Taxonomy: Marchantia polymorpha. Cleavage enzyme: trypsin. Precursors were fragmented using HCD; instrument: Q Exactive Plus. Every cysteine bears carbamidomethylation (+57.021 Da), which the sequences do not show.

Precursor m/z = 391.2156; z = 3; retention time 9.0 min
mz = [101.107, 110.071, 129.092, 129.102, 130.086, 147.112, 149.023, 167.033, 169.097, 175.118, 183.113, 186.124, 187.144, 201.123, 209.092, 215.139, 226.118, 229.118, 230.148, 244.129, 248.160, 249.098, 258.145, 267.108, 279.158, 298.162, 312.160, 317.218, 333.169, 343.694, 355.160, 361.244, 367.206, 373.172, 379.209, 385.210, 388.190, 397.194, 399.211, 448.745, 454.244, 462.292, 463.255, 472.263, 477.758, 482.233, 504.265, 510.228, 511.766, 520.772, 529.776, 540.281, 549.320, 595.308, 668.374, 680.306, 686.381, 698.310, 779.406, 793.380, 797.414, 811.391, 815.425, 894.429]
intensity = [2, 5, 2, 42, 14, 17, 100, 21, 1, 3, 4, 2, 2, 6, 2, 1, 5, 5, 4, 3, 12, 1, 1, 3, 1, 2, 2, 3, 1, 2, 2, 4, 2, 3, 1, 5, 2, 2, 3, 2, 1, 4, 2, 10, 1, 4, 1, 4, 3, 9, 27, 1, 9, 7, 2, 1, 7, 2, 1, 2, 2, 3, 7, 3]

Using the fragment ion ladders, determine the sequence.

Precursor m/z 391.2156, charge 3+, neutral mass 1170.625 Da.

y ladder (C-terminus first), start = water + proton (19.018):
y1 147.112: +128.094 = K
y2 248.160: +101.048 = T
y3 361.244: +113.084 = L/I
y4 462.292: +101.048 = T
y5 549.320: +87.028 = S
y6 686.381: +137.061 = H
y7 815.425: +129.044 = E
Mass difference, last y ion to MH+: 356.21 = a stretch of undetermined residues

Reading the b ions from the N-terminus, with a proton (1.007) as the start:
b2 229.118: +228.111 = a gap that fits D + L/I, or E + V, or M + P (order open)
b? 811.391: +582.273 = a stretch of undetermined residues
From the last b ion to the whole peptide (MH+, less water): 342.23 = a stretch of undetermined residues

Given the precursor mass, the b ion at 229.118 and the y ion at 815.425 break bonds that are 128.10 apart: K

These singly charged ions give only part of the sequence: [228.111 Da]KEHSTLTK. Each L may be isoleucine.

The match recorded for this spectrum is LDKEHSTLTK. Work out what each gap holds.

The gap of 228.111 is LD, calculated 228.111.
The whole peptide comes to 1170.624 Da, against 1170.625 measured.

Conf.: confident
Marked peaks:
m/z 147.112: y1
m/z 248.160: y2
m/z 361.244: y3
m/z 462.292: y4
m/z 549.320: y5
m/z 686.381: y6
m/z 343.694: y6++
m/z 815.425: y7
m/z 472.263: y8++
m/z 529.776: y9++
m/z 229.118: b2
m/z 312.160: b5++
m/z 811.391: b7
m/z 129.102: y1-H2O
m/z 130.086: y1-NH3
m/z 230.148: y2-H2O
m/z 668.374: y6-H2O
m/z 797.414: y7-H2O
m/z 399.211: y7-H2O++
m/z 463.255: y8-H2O++
m/z 520.772: y9-H2O++
m/z 793.380: b7-H2O
m/z 397.194: b7-H2O++
m/z 504.265: b9-H2O++
m/z 201.123: a2
m/z 385.210: precursor-H2O+++
m/z 187.144: int(TL-CO)
m/z 215.139: int(TL)
m/z 244.129: int(DK)
m/z 249.098: int(EH-H2O)
m/z 258.145: int(KE)
m/z 267.108: int(EH)
m/z 355.160: int(DKE-H2O)
m/z 373.172: int(DKE)
m/z 482.233: int(KEHS)
m/z 510.228: int(DKEH)
m/z 101.107: immonium K
m/z 110.071: immonium H